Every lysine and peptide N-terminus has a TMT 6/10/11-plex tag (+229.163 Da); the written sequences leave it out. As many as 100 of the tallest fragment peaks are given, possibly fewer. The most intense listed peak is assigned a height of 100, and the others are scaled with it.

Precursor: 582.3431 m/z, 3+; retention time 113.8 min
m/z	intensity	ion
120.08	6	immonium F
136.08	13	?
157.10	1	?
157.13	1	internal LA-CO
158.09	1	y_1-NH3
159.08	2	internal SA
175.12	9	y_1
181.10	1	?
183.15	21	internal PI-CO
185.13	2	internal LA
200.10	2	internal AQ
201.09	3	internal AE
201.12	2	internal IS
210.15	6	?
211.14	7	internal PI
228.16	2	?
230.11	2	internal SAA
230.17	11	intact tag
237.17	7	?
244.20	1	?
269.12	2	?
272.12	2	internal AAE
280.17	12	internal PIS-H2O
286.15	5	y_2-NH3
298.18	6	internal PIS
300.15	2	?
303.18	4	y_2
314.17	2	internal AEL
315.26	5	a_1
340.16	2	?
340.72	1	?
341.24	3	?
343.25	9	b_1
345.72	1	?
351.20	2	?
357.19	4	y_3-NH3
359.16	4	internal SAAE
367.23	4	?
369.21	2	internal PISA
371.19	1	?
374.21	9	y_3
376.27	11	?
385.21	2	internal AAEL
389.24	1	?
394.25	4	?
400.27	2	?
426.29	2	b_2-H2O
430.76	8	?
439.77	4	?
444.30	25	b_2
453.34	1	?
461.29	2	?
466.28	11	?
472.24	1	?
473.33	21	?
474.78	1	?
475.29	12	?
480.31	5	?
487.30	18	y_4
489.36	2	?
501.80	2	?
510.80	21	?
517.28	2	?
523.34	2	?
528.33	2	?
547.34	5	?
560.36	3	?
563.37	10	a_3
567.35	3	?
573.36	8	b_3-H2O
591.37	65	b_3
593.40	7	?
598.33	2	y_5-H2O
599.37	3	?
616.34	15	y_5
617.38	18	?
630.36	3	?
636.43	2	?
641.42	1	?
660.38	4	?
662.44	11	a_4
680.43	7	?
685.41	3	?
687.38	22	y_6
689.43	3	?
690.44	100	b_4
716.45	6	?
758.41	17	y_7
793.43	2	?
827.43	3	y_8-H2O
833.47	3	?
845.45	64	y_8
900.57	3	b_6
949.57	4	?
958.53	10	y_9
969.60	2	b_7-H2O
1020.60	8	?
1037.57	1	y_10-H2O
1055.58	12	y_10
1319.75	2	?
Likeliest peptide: ITFVPISAAELAQR
Est. probability: 99%
Not ruled out: none close
Chemical formula: C77[13C]4H134N19[15N]O22; Calculated mass: 1744.0086 Da; Intensity explained: 68%; Observed mass: 1744.007 Da; Residues the ladder does not order: none

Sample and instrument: Source organism: Drosophila melanogaster. Experimental condition: run type: fraction series; strain: w1118; material: thorax (skeletal muscle), male; mixed conditions: age 1 week and 8 weeks; fraction: 10. Digestion protease: trypsin. Spectra were acquired by HCD fragmentation; the instrument was Orbitrap Fusion.